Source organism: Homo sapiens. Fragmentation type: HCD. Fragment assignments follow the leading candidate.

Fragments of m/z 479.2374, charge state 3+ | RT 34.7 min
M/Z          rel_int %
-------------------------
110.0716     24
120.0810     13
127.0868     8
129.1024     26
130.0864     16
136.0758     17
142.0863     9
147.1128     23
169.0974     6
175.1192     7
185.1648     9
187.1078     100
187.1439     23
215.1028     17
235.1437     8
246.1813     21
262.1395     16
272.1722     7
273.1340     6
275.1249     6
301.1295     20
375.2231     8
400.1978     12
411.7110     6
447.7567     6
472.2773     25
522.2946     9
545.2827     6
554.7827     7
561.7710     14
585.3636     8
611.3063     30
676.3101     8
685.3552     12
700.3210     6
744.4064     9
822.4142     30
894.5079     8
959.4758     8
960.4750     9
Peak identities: 147.1128 = y1 | 262.1395 = y2 | 375.2231 = y3 | 522.2946 = y4 | 685.3552 = y5 | 822.4142 = y6 | 411.7110 = y6++ | 959.4758 = y7 | 561.7710 = y8++ | 611.3063 = y9++ | 215.1028 = b2 | 129.1024 = y1-H2O | 130.0864 = y1-NH3 | 187.1078 = a2 | 273.1340 = internal YH-CO | 275.1249 = internal HH | 301.1295 = internal YH | 400.1978 = internal VYH | 110.0716 = immonium H | 120.0810 = immonium F | 136.0758 = immonium Y | 960.4750 = y7 isotope
Sequence: DVVYHHYFLDK
Est. probability: 0.99
Mods: none | Molecular formula: C69H94N16O18 | Cleavages seen: 9 of 10 | Taxon: Homo sapiens